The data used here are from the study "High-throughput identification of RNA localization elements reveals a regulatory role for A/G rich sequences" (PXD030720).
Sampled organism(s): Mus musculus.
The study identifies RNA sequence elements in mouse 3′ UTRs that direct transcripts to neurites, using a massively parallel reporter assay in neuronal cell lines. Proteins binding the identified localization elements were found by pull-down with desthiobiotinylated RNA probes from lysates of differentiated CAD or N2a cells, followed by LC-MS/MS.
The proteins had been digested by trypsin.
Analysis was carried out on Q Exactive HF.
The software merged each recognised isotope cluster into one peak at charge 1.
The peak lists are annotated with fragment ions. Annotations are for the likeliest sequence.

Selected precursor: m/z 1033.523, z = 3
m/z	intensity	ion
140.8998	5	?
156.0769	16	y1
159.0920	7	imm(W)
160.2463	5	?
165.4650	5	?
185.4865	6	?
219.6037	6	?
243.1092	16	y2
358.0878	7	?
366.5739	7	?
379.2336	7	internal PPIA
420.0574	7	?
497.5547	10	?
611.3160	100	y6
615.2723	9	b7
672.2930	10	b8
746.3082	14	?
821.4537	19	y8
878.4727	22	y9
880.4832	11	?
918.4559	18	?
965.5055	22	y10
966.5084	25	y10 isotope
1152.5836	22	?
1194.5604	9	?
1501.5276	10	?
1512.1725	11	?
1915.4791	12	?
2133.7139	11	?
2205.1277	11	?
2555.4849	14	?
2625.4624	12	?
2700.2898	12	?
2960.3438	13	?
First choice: ASEGQAAGPPIAGQEALTQGLWSGPLPGLTSH (probable)
Chemical formula: C136H212N38O45
Calculated monoisotopic mass: 3097.5469 Da
Explained intensity: 51%
Source protein: Processing of 1, ribonuclease P/MRP family, (S. cerevisiae) (Pop1, Q8K205)
Residues: 948-979
Measured neutral mass: 3097.547 Da
Termini: one end was not made by the enzyme
Order taken from the database: A1-A7, P9-W22, P25-L26, P27-T30